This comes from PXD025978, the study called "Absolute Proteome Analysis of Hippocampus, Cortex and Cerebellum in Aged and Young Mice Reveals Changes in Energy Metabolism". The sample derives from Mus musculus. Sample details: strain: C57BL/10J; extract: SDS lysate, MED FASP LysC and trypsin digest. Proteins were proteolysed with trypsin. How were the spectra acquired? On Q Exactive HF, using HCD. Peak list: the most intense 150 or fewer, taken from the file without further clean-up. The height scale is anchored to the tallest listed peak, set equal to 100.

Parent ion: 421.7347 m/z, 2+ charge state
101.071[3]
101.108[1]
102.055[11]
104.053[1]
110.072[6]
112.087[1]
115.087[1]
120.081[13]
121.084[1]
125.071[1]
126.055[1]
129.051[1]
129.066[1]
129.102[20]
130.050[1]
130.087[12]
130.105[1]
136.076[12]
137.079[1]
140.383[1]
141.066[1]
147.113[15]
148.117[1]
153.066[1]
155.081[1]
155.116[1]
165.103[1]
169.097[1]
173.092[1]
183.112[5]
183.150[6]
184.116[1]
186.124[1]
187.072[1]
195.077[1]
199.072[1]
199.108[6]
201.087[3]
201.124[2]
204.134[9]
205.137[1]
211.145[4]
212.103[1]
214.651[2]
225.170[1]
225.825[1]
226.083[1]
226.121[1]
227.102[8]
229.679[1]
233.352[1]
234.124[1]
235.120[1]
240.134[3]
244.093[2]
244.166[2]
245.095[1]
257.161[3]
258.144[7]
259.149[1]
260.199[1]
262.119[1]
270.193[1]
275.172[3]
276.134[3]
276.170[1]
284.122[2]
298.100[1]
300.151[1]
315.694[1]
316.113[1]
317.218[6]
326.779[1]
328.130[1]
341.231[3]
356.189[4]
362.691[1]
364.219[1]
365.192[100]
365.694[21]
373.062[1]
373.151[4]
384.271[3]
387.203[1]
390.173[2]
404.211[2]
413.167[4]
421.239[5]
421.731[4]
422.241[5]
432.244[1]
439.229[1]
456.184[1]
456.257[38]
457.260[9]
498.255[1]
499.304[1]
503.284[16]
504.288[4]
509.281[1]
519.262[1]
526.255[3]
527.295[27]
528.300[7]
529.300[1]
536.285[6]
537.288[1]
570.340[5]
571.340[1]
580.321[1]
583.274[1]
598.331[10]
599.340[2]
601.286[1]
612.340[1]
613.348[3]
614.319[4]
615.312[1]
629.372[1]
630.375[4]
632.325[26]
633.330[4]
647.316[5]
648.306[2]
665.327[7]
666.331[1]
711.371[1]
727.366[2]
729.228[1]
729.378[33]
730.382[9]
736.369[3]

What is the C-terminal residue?
Lysine (K)

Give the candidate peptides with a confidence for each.
LPEGELGK
P(correct): 0.99

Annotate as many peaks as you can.
Imm-K 101.11, Imm-E 102.06, y1-H2O 129.10, y1-NH3 130.09, y1-H2O iso1 130.11, y1 147.11, y1 iso1 148.12, a2 183.15, y2-H2O 186.12, internal EG 187.07, internal PE-CO 199.11, y2 204.13, y2 iso1 205.14, b2 211.15, internal PE 227.10, internal PEG 284.12, internal EGE 316.11, y3 317.22, y7-H2O(2+) 356.19, y7(2+) 365.19, y7(2+) iso1 365.69, internal PEGE 413.17, a5 498.26, y5 503.28, y5 iso1 504.29, b5 526.26, internal PEGELG 583.27, y6-H2O 614.32, y6 632.33, y6 iso1 633.33, y7-H2O 711.37, y7 729.38, y7 iso1 730.38
Probably mixed in: RLADAAENFQK, charge 3, m/z 421.55; its peaks: b2 270.19, y2 275.17, b3 341.23, y3 422.24, b4 456.26, b5 527.30, y4 536.29, b6 598.33, y5 665.33